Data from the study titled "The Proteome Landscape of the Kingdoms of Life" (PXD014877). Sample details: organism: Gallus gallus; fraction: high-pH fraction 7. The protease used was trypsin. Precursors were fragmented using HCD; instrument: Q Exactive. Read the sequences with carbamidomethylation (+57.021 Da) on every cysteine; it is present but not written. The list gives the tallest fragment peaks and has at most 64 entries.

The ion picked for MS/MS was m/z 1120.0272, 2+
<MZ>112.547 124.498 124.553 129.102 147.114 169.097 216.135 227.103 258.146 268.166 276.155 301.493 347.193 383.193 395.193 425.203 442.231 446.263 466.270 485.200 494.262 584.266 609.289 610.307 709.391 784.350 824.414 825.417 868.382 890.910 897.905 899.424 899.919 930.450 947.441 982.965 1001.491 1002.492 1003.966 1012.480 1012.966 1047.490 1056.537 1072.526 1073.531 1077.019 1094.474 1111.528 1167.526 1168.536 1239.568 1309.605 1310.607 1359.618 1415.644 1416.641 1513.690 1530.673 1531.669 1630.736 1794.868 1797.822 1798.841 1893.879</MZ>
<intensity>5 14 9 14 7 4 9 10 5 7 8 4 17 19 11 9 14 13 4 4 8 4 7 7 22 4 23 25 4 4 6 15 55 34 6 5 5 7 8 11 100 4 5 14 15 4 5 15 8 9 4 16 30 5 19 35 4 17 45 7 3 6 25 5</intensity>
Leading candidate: SKPEPAVN[Deamidated]GGGGDAAPSGNEVAEK
ID confidence: 90%
Alternatives: n/a
Mods: deamidation on N8
Formula: C92H147N27O38
Theoretical neutral mass: 2238.0400 Da
Error: -0.1 ppm
Share of listed intensity explained: 47%
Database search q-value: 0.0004
Residues whose order the peaks leave open: S1-K2, P3-E4, P5-V7, G9-D13, P16-E20
Interpreted peaks: 930.450 (y9) | 824.414 (b8) | 709.391 (b7) | 1415.644 (y16) | 383.193 (int. PAVN[Deamidated]) | 347.193 (y3) | 1530.673 (y17) | 1309.605 (b15) | 899.424 (y20 2+) | 1111.528 (p-NH3 2+) | 1073.531 (y11 13C) | 442.231 (b4) | 1072.526 (y11) | 129.102 (y1-H2O) | 446.263 (y4) | 395.193 (int. PEPA) | 1012.480 (y22 2+) | 425.203 (b4-NH3) | 216.135 (b2) | 1168.536 (b13 13C) | 494.262 (int. PEPAV) | 276.155 (y2) | 1003.966 (y22-NH3 2+) | 1167.526 (b13) | 268.166 (int. PAV) | 609.289 (int. PEPAVN[Deamidated]) | 147.114 (y1) | 1797.822 (y20) | 258.146 (y2-H2O) | 1001.491 (y10) | 485.200 (int. PSGNE) | 890.910 (y20-NH3 2+) | 584.266 (b13 2+)